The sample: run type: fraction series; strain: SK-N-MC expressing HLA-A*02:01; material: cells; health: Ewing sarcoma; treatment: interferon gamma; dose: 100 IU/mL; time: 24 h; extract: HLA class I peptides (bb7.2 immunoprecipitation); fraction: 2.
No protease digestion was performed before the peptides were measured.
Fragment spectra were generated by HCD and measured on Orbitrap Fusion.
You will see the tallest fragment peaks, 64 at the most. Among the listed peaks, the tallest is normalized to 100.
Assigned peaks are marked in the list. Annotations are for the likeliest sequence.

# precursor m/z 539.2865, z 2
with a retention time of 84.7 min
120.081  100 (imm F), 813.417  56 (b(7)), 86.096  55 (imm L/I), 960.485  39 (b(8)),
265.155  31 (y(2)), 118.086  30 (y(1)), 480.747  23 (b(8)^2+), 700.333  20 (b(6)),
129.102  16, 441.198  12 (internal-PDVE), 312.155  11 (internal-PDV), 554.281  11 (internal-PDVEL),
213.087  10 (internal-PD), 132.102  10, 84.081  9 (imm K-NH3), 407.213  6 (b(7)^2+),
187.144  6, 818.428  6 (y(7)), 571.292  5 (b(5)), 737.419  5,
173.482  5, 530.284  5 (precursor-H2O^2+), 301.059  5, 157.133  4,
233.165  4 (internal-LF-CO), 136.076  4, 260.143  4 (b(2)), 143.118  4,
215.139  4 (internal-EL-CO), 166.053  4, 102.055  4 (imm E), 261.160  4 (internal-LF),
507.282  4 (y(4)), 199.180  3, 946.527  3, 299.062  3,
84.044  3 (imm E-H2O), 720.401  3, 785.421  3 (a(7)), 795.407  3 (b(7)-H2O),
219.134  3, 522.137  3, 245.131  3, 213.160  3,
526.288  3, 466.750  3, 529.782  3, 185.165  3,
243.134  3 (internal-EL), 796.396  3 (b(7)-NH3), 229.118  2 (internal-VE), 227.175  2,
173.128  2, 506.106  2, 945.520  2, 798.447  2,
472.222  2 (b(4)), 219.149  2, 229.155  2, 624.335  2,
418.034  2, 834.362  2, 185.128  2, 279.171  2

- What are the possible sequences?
  KMPDVELFV (secure)

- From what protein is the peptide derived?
  Protein O-glucosyltransferase 2 (POGLUT2, Q6UW63), residues 226 to 234.

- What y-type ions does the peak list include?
  y1, y2, y4 and y7.